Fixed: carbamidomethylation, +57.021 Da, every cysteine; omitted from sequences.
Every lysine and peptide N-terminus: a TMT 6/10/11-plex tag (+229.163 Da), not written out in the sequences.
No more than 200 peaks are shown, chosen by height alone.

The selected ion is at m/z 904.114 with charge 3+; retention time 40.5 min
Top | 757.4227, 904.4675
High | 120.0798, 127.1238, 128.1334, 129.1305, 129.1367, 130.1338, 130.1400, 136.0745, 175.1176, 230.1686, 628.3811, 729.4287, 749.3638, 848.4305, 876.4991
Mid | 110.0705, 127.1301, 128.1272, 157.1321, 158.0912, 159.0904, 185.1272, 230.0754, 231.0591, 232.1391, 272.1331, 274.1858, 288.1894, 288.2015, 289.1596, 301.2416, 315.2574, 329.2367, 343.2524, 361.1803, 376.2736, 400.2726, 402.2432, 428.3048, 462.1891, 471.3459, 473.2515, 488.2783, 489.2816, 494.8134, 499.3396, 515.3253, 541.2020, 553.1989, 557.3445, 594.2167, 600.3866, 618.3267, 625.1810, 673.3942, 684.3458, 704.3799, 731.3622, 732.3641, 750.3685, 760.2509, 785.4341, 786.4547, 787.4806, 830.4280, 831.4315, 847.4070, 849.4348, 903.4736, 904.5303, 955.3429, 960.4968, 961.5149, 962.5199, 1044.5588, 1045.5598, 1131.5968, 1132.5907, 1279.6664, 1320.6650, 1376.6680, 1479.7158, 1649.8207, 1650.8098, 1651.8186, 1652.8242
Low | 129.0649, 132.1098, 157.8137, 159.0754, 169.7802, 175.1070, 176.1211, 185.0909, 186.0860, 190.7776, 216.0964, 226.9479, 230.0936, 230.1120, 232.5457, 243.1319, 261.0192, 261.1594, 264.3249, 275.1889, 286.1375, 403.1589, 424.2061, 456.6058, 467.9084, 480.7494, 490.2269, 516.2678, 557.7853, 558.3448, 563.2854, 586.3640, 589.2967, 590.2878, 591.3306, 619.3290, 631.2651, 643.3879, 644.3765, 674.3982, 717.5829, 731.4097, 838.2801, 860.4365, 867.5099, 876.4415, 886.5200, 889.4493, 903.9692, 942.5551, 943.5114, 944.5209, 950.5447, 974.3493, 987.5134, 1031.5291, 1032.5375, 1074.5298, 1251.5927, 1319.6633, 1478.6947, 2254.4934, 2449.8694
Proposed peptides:
- QDPNYLATMAMDGMEVVILDVR - 0.90
Modifications: only the fixed ones | Formula: C114[13C]4H193N28[15N]O37S3 | Explained intensity: 28% | Residues the ladder does not order: Q1-D2, P3-N4, T8-A10, M11-M14, E15-D20
Annotated peaks:
* 127.12 = reporter
* 127.13 = reporter
* 128.13 = reporter
* 128.13 = reporter
* 129.13 = reporter
* 129.14 = reporter
* 130.13 = reporter
* 130.14 = reporter
* 136.07 = Y immonium
* 158.09 = y1-NH3
* 175.12 = y1
* 176.12 = y1 isotope
* 230.17 = tag ion
* 274.19 = y2
* 275.19 = y2 isotope
* 473.25 = b2
* 684.35 = b4
* 847.41 = b5
* 942.56 = y8
* 960.50 = b6
* 1031.53 = b7
* 1032.54 = b7 isotope
* 1376.67 = y12

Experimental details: enzyme=trypsin. Fragmentation = HCD.